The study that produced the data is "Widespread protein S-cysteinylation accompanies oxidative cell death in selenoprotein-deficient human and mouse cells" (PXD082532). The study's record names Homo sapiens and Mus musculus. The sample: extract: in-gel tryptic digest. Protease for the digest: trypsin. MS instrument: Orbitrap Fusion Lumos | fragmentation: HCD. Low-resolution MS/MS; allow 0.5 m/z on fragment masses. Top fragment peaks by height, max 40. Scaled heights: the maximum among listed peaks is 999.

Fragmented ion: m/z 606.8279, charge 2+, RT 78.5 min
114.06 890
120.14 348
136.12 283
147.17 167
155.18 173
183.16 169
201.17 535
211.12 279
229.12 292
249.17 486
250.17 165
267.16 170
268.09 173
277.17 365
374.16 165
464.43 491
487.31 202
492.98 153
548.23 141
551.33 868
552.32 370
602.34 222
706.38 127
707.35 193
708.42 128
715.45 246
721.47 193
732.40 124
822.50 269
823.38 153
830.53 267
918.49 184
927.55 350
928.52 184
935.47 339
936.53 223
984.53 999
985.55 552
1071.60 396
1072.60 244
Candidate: (ac)-VSGPDLDLNLK
Confidence: leaning
Other contenders: none
Marked peaks:
- a1, 114.06
- y1, 147.17
- a2, 201.17
- b2-H2O, 211.12
- b2, 229.12
- b3-H2O, 268.09
- y3, 374.16
- y8(2+), 464.43
- y4, 487.31
- y9(2+), 492.98
- y5, 602.34
- y6, 715.45
- y7, 830.53
- y8, 927.55
- y8 M+1, 928.52
- b9-H2O, 935.47
- b9-H2O M+1, 936.53
- y9, 984.53
- y9 M+1, 985.55
- y10, 1071.60
- y10 M+1, 1072.60